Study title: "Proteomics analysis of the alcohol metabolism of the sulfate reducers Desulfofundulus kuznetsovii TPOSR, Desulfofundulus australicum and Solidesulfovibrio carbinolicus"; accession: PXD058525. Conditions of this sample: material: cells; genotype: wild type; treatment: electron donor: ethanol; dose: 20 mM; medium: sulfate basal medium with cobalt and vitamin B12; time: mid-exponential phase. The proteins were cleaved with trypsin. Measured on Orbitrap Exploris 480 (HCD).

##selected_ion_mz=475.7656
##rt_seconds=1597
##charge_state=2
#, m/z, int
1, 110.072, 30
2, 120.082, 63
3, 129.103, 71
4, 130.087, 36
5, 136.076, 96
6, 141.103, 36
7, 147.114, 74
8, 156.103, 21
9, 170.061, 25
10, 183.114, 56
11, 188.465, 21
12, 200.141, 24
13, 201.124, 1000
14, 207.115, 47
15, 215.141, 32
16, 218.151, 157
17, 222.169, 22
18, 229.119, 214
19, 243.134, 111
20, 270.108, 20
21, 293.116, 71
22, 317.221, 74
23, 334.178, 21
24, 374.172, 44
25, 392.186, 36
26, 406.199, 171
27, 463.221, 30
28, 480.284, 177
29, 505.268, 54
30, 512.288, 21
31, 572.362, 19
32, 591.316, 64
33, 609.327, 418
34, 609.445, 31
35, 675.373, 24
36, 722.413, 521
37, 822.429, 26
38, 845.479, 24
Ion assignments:
  147.11 y1 +K
  218.15 y2 +A
  317.22 y3 +V
  480.28 y4 +Y
  609.33 y5 +E
  722.41 y6 +I
  229.12 b2 +DL
  129.10 y1-H2O
  130.09 y1-NH3
  200.14 y2-H2O
  591.32 y5-H2O
  201.12 a2
  215.14 IE-CO internal
  243.13 IE internal
  293.12 EY internal
  334.18 YVA internal
  374.17 EYV-H2O internal
  392.19 EYV internal
  406.20 IEY internal
  463.22 EYVA internal
  505.27 IEYV internal
  136.08 Y immonium
Sequence: DLIEYVAK
Conf.: 99%
Modifications: none
Chemical formula: C44H71N9O14
Theoretical neutral mass: 949.5120 Da
Error: +4.8 ppm
Explained intensity: 88%
Bonds covered: 6 of 7
Protein match: RNA-binding protein KhpA (khpA, A0A4P6HHH5)
Position in protein: 4-11
Precursor neutral mass: 949.517 Da
Residues the ladder does not order: D1-L2